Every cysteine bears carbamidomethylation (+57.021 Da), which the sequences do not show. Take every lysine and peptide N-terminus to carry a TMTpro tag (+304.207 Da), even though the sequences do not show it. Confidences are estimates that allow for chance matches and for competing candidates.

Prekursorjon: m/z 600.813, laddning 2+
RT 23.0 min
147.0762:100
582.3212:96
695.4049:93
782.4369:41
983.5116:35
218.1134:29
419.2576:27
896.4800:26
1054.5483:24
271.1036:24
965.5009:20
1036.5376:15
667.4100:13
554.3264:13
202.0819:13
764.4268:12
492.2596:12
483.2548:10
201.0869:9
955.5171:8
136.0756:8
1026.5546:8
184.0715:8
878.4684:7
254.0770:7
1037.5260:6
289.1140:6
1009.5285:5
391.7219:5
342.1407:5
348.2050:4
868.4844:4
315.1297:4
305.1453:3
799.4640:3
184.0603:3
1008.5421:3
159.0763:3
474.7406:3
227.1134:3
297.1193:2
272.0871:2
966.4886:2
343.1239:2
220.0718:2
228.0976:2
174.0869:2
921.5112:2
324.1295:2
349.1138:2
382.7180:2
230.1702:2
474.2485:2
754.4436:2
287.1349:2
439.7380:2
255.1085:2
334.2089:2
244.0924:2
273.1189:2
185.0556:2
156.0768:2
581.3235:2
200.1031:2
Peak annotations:
- 136.0756: Imm-Y
- 147.0762: y1
- 159.0763: int. SA
- 174.0869: int. SN-CO
- 184.0715: int. SN-H2O
- 200.1031: y2-H2O
- 201.0869: y2-NH3
- 202.0819: int. SN
- 218.1134: y2
- 255.1085: int. NSA-H2O
- 271.1036: int. SNS-H2O
- 273.1189: int. NSA
- 287.1349: y3-H2O
- 289.1140: int. SNS
- 305.1453: y3
- 419.2576: b1
- 554.3264: a2
- 582.3212: b2
- 667.4100: a3
- 695.4049: b3
- 754.4436: a4
- 764.4268: b4-H2O
- 782.4369: b4
- 868.4844: a5
- 878.4684: b5-H2O
- 896.4800: b5
- 955.5171: a6
- 965.5009: b6-H2O
- 966.4886: b6-NH3
- 983.5116: b6
- 1026.5546: a7
- 1036.5376: b7-H2O
- 1037.5260: b7-NH3
- 1054.5483: b7
Match: NYISNSAQ, 99%
Theoretical neutral mass: 1199.6107 Da
Bonds covered: 7 of 7
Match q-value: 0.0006
Precursor neutral mass: 1199.611 Da
Residues whose order the peaks leave open: none

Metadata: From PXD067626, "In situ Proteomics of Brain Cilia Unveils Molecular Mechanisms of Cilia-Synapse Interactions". The biological source of the sample is Mus musculus. Sample conditions: extract: streptavidin-enriched biotinylated proteins; fraction: fraction 3. The enzyme used for digestion was trypsin. Fragmentation = HCD.